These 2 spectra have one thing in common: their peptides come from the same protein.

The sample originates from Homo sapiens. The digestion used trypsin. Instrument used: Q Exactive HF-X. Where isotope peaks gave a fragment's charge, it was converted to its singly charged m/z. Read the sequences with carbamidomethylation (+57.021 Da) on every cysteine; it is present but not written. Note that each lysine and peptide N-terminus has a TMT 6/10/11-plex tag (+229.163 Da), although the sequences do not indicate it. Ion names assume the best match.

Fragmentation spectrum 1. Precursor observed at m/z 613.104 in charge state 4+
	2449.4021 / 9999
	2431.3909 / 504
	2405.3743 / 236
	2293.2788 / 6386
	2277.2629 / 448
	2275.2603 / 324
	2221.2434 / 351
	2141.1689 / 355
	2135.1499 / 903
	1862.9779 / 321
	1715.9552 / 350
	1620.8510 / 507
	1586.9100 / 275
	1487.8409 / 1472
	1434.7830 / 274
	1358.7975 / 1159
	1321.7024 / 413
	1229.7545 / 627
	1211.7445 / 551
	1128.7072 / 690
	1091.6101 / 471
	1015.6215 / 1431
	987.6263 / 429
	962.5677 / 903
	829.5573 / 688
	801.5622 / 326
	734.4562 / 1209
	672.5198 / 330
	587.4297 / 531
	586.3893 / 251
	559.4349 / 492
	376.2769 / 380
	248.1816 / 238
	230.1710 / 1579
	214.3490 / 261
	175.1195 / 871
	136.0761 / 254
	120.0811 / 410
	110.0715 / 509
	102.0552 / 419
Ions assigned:
2449.4021,precursor
230.1710,cleaved tag
1487.8409,b9
1015.6215,b5
734.4562,y4
1358.7975,b8
962.5677,y6
175.1195,y1
1128.7072,b6
829.5573,b3
1229.7545,b7
1211.7445,b7-H2O
587.4297,b1
1620.8510,y12
559.4349,a1
1091.6101,y7
987.6263,a5
102.0552,immonium E
1321.7024,y9
1715.9552,b11
672.5198,a2
801.5622,a3
1862.9779,y14
1586.9100,b10
1434.7830,y10
586.3893,y3-NH3
ID: KLEGELTEEVEMAKR
P(correct): 99%
Other possibilities: nothing close

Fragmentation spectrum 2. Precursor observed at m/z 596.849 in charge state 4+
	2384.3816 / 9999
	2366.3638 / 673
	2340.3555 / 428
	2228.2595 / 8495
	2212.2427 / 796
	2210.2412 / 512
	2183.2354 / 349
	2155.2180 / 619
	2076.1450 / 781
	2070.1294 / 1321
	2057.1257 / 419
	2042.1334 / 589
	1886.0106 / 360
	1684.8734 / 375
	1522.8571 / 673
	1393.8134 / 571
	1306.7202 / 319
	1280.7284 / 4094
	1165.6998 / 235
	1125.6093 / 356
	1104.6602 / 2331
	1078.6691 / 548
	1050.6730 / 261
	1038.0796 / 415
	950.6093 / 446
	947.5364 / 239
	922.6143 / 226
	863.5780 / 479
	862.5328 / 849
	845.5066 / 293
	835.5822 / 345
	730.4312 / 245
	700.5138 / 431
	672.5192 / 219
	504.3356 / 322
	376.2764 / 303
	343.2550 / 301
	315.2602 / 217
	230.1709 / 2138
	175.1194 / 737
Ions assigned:
2384.3816,precursor
1280.7284,b7
1104.6602,y7
230.1709,cleaved tag
862.5328,y5
175.1194,y1
1522.8571,b9
2042.1334,y13
1393.8134,b8
1078.6691,b5
863.5780,b3
950.6093,b4
700.5138,b2
1684.8734,y12
835.5822,a3
1306.7202,y9
343.2550,b1
845.5066,y5-NH3
1050.6730,a5
1165.6998,b6
922.6143,a4
672.5192,a2
315.2602,a1
ID: LKYSQSDLEQTKTR
P(correct): 99%
Other possibilities: nothing close

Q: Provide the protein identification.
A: Structural maintenance of chromosomes protein 1A (SMC1A, Q14683).

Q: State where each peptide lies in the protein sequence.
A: KLEGELTEEVEMAKR (454-468), LKYSQSDLEQTKTR (712-725).

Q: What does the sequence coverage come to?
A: The sequence coverage is 29 of 1233 residues, equal to 2%.